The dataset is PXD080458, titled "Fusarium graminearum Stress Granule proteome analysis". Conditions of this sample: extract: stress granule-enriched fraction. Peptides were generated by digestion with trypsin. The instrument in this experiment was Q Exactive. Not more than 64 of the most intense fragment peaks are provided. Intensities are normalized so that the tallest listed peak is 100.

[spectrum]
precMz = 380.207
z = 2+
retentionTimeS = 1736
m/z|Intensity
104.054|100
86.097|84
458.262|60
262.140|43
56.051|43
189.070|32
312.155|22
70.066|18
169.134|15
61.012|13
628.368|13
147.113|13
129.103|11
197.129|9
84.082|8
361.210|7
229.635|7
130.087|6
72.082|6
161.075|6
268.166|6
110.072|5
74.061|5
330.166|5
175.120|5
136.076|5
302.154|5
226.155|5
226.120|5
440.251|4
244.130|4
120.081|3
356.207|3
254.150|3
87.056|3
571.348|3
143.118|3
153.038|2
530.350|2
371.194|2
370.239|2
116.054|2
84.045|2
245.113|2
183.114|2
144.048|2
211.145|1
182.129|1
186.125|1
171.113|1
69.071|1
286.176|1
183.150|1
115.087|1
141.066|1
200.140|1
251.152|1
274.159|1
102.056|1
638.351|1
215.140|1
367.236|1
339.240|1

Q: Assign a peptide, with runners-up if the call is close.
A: MGLPVDK (99%)

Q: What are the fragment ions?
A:
70.066 imm P
72.082 imm V
84.082 imm K-NH3
86.097 imm L/I
104.054 imm M
129.103 y1-H2O
130.087 y1-NH3
143.118 int GL-CO
147.113 y1
161.075 a2
169.134 int PV-CO
171.113 int GL
183.150 int LP-CO
189.070 b2
197.129 int PV
211.145 int LP
229.635 y4++
244.130 y2-H2O
245.113 y2-NH3
262.140 y2
268.166 int GLP
274.159 a3
286.176 y5++
302.154 b3
312.155 int PVD
361.210 y3
367.236 int GLPV
440.251 y4-H2O
458.262 y4
571.348 y5
628.368 y6

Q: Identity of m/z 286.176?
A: The peak at m/z 286.176 is the ion y5++, which here means the last 5 residues (LPVDK), charge 2+.

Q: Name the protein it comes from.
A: Threonine synthase (FG05713.1, A0A098E1W8, Gibberella zeae), residues 359 to 365; number of other genes with the same peptide: 1.

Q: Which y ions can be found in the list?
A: y1, y2, y3, y4, y5 and y6.